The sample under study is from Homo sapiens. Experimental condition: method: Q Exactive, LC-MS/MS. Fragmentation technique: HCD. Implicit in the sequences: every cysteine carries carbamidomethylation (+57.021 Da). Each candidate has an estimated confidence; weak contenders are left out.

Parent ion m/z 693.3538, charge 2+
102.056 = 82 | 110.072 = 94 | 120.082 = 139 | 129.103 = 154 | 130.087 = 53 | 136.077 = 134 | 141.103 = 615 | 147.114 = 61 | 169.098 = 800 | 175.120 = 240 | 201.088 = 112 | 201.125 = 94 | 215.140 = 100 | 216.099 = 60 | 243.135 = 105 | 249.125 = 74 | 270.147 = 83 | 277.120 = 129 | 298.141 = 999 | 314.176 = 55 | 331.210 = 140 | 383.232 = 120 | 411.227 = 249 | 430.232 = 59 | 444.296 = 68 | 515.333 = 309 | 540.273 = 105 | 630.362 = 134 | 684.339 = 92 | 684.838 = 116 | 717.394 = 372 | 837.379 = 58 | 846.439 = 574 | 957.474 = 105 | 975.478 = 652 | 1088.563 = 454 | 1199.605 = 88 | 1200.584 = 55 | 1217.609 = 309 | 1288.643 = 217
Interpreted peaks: 175.120 [y1 +R] | 331.210 [y3 +GV] | 444.296 [y4 +L] | 515.333 [y5 +A] | 630.362 [y6 +D] | 717.394 [y7 +S] | 846.439 [y8 +E] | 975.478 [y9 +E] | 1088.563 [y10 +L] | 1217.609 [y11 +E] | 1288.643 [y12 +A] | 169.098 [b2 +PA] | 298.141 [b3 +E] | 411.227 [b4 +L] | 540.273 [b5 +E] | 957.474 [y9-18] | 1199.605 [y11-18] | 1200.584 [y11-17] | 141.103 [a2] | 270.147 [a3] | 383.232 [a4] | 684.339 [parent-18^2+] | 684.838 [parent-17^2+] | 201.088 [internal-AE] | 215.140 [internal-EL-28] | 243.135 [internal-EL] | 314.176 [internal-AEL] | 102.056 [immonium E]
Candidate sequences:
  PAELEESDALGVR	99%
Species: Homo sapiens
Neutral mass: 1384.693 Da
Stretches of unproven order: G11-V12